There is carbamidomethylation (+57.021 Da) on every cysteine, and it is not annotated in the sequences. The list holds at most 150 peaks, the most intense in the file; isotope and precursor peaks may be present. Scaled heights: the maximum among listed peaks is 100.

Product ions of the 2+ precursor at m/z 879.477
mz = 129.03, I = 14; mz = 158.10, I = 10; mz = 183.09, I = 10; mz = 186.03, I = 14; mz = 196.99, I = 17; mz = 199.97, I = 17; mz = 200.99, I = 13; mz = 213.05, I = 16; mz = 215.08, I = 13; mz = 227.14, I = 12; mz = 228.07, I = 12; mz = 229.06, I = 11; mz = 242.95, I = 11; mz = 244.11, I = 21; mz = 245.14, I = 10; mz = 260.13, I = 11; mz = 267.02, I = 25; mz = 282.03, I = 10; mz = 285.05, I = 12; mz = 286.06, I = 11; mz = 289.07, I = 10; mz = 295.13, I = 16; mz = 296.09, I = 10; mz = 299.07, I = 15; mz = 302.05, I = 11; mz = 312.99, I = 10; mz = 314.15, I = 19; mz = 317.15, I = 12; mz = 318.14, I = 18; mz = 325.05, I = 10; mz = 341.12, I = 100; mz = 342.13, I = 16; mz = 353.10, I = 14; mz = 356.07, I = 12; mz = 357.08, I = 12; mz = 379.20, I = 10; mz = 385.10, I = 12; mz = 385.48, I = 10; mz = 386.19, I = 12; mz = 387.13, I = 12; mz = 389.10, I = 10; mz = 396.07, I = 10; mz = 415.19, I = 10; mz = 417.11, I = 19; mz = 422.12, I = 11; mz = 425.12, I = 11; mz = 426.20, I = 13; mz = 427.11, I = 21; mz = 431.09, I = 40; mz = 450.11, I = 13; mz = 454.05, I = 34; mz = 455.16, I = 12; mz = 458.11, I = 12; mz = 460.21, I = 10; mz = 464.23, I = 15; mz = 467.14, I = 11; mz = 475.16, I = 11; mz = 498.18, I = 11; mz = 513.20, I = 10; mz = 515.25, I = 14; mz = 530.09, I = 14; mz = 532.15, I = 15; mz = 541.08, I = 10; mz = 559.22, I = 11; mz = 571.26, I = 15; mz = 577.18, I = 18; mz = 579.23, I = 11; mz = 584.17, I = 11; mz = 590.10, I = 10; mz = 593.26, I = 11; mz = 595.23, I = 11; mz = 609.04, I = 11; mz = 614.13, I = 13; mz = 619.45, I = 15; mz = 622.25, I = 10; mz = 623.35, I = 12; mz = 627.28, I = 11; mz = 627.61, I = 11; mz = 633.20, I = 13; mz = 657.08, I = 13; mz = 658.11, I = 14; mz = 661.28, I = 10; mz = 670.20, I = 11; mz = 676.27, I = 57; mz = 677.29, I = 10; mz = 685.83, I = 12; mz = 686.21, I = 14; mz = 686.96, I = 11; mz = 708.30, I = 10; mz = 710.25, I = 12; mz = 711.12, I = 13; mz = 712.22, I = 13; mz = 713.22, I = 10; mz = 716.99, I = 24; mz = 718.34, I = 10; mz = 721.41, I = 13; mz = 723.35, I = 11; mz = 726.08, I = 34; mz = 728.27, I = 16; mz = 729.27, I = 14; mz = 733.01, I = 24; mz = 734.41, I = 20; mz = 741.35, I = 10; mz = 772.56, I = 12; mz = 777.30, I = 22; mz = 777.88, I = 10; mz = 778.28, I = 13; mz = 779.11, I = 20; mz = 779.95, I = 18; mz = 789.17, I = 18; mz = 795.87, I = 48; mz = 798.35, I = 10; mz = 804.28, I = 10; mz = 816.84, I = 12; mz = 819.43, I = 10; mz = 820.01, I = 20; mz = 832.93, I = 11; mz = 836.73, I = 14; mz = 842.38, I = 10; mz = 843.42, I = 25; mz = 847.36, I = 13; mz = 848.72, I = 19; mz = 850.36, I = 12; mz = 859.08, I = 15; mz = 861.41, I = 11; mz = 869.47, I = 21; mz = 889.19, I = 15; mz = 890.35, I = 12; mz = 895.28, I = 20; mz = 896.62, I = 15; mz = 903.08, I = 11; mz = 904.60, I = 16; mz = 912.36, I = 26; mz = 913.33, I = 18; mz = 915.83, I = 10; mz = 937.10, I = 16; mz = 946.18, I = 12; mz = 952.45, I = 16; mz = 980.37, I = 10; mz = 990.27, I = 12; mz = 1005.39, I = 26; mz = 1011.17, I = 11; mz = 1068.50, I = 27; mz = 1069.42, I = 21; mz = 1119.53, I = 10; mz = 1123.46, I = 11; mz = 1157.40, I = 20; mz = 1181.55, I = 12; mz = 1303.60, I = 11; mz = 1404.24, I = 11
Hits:
1. GVQGLANIDITPDFAVK [90%]
Mods: none
Intensity explained: 12%
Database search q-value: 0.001
Protein: Nucleotidyl transferase (Tery_3188, Q10ZL2)
Residues: 389-405
Observed mass: 1756.939 Da
Peak annotations: 317.15 = y(3) | 464.23 = y(4) | 579.23 = y(5) | 676.27 = y(6) | 777.30 = y(7) | 1005.39 = y(9) | 1303.60 = y(12) | 285.05 = b(3) | 267.02 = b(3)-H2O | 325.05 = b(4)-NH3 | 622.25 = b(7)-H2O | 850.36 = b(9)-H2O | 314.15 = a(4) | 498.18 = a(6) | 129.03 = a(2) or y(1)-H2O | 677.29 = y(6) iso1

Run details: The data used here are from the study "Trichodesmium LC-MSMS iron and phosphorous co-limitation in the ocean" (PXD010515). The sample is from Trichodesmium erythraeum IMS101. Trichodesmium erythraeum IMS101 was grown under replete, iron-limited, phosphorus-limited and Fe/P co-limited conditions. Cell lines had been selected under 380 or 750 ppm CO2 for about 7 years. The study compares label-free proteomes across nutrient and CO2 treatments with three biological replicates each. Proteins extracted, embedded in polyacrylamide tube gel, reduced, alkylated, trypsin digested, peptides extracted; label-free LC-MS/MS on Orbitrap Fusion. Digested with trypsin. What were the spectra measured on? Orbitrap Fusion. The fragment scans are low resolution (about ±0.5 m/z).